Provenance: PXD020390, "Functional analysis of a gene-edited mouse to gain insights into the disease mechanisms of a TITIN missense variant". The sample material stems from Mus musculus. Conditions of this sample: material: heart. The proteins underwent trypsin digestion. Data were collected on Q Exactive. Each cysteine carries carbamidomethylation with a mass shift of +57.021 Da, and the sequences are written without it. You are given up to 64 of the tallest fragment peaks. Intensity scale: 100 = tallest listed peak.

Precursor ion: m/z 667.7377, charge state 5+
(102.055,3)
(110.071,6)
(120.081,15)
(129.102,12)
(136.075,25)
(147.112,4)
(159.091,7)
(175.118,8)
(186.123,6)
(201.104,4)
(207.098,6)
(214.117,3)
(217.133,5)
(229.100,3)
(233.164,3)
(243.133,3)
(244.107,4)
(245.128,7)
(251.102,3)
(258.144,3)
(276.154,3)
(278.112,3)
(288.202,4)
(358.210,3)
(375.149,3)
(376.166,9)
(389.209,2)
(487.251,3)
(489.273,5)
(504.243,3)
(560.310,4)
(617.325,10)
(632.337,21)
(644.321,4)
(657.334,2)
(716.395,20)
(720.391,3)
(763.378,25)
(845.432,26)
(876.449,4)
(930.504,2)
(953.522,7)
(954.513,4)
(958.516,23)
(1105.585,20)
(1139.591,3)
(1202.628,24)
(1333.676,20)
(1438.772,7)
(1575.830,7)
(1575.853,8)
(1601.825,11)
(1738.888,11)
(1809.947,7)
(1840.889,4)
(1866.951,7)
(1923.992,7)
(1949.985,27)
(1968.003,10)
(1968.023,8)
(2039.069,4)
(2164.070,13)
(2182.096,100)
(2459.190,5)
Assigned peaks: 147.112: y1 +K | 276.154: y2 +E | 632.337: y5 +GWL | 763.378: y6 +M | 214.117: b2 +NV | 1139.591: b10 | 1438.772: b13 +SLV | 1575.830: b14 +H | 1738.888: b15 +Y | 1809.947: b16 +A | 1866.951: b17 +G | 1968.003: b18 +T | 2182.096: b20 +VD | 2459.190: b22 +YN | 129.102: y1-H2O | 258.144: y2-H2O | 1949.985: b18-H2O | 2164.070: b20-H2O | 186.123: a2 | 243.133: int LE | 244.107: int GW | 278.112: int YN | 375.149: int MGW | 102.055: immonium E | 110.071: immonium H | 120.081: immonium F | 136.075: immonium Y | 159.091: immonium W
Matches:
  NVKGKQEAHFSLVHYAGTVDYNIMGWLEK 99%
Modifications: none
Molecular formula: C152H228N40O43S
Monoisotopic mass: 3333.6605 Da
Explained intensity: 55%
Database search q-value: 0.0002
Protein: Myosin-6 (Myh6, Q02566)
Position in protein: 569-597
Neutral mass: 3333.652 Da
Order taken from the database: N1-V2, K3-F10, S11-V13, V19-D20, Y21-N22, G25-L27